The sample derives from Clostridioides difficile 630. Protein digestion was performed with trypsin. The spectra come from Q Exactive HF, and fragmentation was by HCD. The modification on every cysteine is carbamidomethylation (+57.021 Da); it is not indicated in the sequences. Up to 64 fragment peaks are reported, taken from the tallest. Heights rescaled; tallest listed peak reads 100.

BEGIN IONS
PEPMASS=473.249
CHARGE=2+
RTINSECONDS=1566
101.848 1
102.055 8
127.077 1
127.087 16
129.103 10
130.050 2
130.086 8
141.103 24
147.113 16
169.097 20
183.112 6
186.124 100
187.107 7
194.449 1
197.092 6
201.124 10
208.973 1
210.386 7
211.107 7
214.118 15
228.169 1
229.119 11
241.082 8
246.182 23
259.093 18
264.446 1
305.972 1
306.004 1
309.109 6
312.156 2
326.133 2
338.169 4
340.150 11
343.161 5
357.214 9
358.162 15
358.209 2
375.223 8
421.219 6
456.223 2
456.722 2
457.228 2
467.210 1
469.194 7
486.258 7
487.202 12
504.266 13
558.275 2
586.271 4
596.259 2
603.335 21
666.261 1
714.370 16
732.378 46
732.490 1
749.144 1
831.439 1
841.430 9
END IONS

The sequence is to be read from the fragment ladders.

Neutral precursor mass: 944.483 Da, from m/z 473.249 at charge 2+.

Stepping through the y ions from the C-terminus, beginning from water plus a proton (19.018):
y1 147.113: +128.095 = K
y2 246.182: +99.069 = V
y3 375.223: +129.041 = E
y4 504.266: +129.043 = E
y5 603.335: +99.069 = V
y6 732.378: +129.043 = E
y7 831.439: +99.061 = V
Step from the last y ion to MH+: 114.05 = N

b ions, from the N-terminus, starting at a proton (1.007):
b2 214.118: +213.111 = maybe G + R, or N + V; order not shown
b3 343.161: +129.043 = E

Record: peptide NVEVEEVK, matched; mass 944.481 Da, calculated.

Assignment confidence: 99%
Labelled peaks:
102.055,immonium E
129.103,y1-H2O
130.086,y1-NH3
147.113,y1
186.124,a2
197.092,b2-NH3
201.124,int. VE-CO
211.107,int. VE-H2O
214.118,b2
228.169,y2-H2O
229.119,int. VE
241.082,int. EE-H2O
246.182,y2
259.093,int. EE
326.133,b3-NH3
340.150,int. EVE-H2O
343.161,b3
357.214,y3-H2O
358.162,int. EVE
375.223,y3
457.228,int. VEVE
486.258,y4-H2O
487.202,int. EVEE
504.266,y4
603.335,y5
714.370,y6-H2O
732.378,y6
831.439,y7